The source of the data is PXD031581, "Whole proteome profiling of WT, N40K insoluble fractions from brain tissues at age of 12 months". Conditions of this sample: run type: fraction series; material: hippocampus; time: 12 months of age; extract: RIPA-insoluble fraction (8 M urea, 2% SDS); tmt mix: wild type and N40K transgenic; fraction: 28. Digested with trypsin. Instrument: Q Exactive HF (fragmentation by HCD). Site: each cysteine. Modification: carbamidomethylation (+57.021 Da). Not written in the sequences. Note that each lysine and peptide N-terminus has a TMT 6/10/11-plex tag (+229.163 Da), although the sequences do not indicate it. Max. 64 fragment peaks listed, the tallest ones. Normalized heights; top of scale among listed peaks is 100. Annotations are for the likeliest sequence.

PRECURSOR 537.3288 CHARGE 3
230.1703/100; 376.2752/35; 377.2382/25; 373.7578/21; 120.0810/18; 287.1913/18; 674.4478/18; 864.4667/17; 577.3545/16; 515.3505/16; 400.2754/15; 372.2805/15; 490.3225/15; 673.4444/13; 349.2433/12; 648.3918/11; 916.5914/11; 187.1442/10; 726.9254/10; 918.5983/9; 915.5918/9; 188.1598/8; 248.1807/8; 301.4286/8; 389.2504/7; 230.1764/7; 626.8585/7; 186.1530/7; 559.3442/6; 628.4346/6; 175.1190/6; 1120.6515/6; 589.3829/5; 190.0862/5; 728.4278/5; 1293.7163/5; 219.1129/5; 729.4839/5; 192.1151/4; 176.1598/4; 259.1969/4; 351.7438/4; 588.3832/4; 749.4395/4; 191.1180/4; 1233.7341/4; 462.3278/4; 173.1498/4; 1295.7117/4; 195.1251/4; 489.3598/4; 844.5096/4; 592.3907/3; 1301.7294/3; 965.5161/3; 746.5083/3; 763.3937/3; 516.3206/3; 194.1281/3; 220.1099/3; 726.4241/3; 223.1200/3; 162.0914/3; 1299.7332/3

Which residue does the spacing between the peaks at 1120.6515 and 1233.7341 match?
A residue mass of 113.0841, that of leucine or isoleucine (L/I), matches the observed gap of 113.0826.

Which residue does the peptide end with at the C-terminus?
Lysine, symbol K.

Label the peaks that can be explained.
376.2752: y1
746.5083: y4
373.7578: y4++
1120.6515: y8
1233.7341: y9
377.2382: b1
490.3225: b2
577.3545: b3
648.3918: b4
749.4395: b5
864.4667: b6
965.5161: b7
515.3505: y2-NH3
628.4346: y3-NH3
729.4839: y4-NH3
844.5096: y5-NH3
559.3442: b3-H2O
349.2433: a1
462.3278: a2
120.0810: imm(F)
230.1703: tag ion

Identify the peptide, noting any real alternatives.
FISATDTIRK
Chance of being right: 99%

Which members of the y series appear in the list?
y1, y4, y8 and y9.

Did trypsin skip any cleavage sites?
Missed cleavages: 1; C-terminal to R9.

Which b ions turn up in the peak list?
b1, b2, b3, b4, b5, b6 and b7.